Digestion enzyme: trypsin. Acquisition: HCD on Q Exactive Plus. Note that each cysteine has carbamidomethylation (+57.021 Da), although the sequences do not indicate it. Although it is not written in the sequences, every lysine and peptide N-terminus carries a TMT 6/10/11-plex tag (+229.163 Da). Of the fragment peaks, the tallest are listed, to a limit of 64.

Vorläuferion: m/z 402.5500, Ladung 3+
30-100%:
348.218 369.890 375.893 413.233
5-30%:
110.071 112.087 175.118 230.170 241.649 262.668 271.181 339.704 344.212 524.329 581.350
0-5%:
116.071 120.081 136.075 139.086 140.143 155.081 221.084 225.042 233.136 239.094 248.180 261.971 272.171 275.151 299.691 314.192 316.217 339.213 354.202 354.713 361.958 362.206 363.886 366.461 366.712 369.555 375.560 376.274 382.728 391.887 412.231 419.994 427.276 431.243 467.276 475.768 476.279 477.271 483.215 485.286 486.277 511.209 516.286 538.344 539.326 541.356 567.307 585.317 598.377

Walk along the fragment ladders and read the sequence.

Taking the precursor at m/z 402.5500 with its charge of 3+, we get a neutral mass of 1204.628 Da.

y ions, from the C-terminus, starting at water plus a proton (19.018):
y1 175.118: +156.100 = R
y(n) 541.356: +366.238 = a gap that this step does not resolve
y(n) 598.377: +57.021 = G
From the last y ion to the whole peptide (MH+): 607.26 = a gap that this step does not resolve

Series: b; read from: N-terminus; start: a proton (1.007):
b1 344.212: +343.205 = N with the terminal +229.16
b2 511.209: +166.997 = S(+79.97)

Joining the ladders at b 511.209 and y 598.377: 97.06 = P

From these steps alone: NS[+79.9663]PG(366.238 Da)R.

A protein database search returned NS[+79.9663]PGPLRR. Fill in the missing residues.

Gap 366.238 -> PLR (366.238)
Calculated mass 1204.628 Da; observed 1204.628 Da.

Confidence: very high, 99%
Interpreted peaks: {"369.890": "parent-H3PO4+++", "348.218": "y6++", "413.233": "b2-H3PO4+", "175.118": "y1+", "230.170": "whole tag", "581.350": "y5-NH3+", "524.329": "y4-NH3+", "271.181": "y4++", "344.212": "b1+", "262.668": "y4-NH3++", "112.087": "Imm-R-NH3", "339.704": "y6-NH3++", "567.307": "b4-H3PO4+", "299.691": "y5++", "155.081": "internal PG", "511.209": "b2+", "427.276": "y3-NH3+", "598.377": "y5+", "541.356": "y4+", "467.276": "b7-H3PO4++", "382.728": "y7-H3PO4++", "316.217": "a1+", "483.215": "a2+", "314.192": "y2-NH3+"}